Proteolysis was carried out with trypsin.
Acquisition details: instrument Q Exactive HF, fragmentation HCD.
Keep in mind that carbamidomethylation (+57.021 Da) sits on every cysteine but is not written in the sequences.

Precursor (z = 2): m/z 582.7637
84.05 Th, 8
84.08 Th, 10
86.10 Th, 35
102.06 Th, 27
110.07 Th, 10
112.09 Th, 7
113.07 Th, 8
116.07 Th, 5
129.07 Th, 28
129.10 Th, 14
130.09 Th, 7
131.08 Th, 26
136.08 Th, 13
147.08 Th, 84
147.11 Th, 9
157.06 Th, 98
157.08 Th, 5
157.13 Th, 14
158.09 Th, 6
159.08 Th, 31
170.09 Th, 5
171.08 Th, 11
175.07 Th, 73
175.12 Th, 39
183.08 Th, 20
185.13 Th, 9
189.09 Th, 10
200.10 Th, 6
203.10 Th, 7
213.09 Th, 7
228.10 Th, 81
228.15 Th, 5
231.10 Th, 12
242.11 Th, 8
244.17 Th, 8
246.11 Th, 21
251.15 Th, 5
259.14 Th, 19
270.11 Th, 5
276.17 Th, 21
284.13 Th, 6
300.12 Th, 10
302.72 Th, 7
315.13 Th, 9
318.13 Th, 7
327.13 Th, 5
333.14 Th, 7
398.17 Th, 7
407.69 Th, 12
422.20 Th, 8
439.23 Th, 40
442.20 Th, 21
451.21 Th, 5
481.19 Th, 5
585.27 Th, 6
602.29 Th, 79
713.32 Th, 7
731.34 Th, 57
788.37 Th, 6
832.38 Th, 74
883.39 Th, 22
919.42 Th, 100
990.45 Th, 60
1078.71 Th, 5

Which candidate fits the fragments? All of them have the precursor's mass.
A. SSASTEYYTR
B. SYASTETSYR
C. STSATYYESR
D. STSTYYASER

Option A: SSASTEYYTR. Compare the matched b and y ions: 11 for A, 2 for B, 2 for C and 3 for D.

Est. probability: 0.99
Interpreted peaks:
ion	m/z
Imm-E-H2O	84.05
Imm-E	102.06
Imm-R-NH3	112.09
int(SA-CO)	131.08
Imm-Y	136.08
a2	147.08
b2-H2O	157.06
y1-NH3	158.09
int(SA)	159.08
int(ST-H2O)	171.08
b2	175.07
y1	175.12
int(ST)	189.09
int(TE-CO)	203.10
int(TE-H2O)	213.09
b3-H2O	228.10
int(TE)	231.10
b3	246.11
y2-NH3	259.14
y2	276.17
int(STE-H2O)	300.12
b4-H2O	315.13
int(STE)	318.13
b4	333.14
y6-H2O(2+)	407.69
y3-NH3	422.20
y3	439.23
y7-H2O(2+)	451.21
int(STEY)	481.19
y4-NH3	585.27
y4	602.29
y5-H2O	713.32
y5	731.34
y6	832.38
y7	919.42
y8	990.45